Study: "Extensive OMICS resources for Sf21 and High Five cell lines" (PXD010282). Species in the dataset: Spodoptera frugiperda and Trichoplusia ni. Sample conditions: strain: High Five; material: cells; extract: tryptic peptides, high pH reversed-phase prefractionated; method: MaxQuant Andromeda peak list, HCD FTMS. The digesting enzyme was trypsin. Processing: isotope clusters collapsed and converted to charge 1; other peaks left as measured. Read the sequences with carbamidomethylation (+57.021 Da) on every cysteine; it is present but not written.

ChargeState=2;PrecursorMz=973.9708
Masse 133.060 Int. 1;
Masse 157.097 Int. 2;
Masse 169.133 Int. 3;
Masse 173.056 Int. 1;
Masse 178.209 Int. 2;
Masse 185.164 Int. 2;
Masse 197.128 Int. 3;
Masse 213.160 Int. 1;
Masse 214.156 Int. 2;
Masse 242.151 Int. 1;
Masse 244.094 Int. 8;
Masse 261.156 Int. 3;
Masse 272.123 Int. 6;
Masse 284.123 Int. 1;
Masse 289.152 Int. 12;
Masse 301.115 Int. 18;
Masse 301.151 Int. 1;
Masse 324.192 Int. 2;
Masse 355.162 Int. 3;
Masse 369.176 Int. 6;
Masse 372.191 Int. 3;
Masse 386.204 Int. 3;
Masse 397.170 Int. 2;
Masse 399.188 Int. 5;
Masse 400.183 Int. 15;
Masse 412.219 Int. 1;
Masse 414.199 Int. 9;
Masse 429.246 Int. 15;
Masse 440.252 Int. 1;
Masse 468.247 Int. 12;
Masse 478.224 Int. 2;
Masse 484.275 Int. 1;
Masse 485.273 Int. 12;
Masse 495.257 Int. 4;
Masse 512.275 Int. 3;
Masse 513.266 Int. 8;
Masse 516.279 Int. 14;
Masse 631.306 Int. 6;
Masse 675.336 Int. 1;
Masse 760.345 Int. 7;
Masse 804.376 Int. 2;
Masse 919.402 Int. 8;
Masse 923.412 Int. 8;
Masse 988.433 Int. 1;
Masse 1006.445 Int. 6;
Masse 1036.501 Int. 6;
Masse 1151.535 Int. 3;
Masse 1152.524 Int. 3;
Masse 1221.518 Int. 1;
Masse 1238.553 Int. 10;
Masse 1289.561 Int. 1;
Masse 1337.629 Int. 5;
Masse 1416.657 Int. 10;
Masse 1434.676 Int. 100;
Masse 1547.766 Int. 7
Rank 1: VGDQLPVSDLYEDSPANK
Estimated probability: 99%
Alternatives: none
Precursor mass error: +0.1 ppm | Species: Trichoplusia ni
Peaks accounted for:
157.10: b2
169.13: int(PV-CO)
173.06: int(GD)
197.13: int(PV)
214.16: int(QL-CO)
242.15: int(QL)
244.09: int(DQ)
261.16: y2
272.12: b3
301.12: int(GDQ)
372.19: a4
399.19: int(PVSD)
400.18: b4
412.22: y4-NH3
414.20: int(GDQL)
429.25: y4
485.27: a5
495.26: b5-H2O
512.28: int(PVSDL)
513.27: b5
516.28: y5
631.31: y6
675.34: int(PVSDLY)
760.35: y7
923.41: y8
1036.50: y9
1151.54: y10
1221.52: y11-NH3
1238.55: y11
1337.63: y12
1416.66: y13-H2O
1434.68: y13
1547.77: y14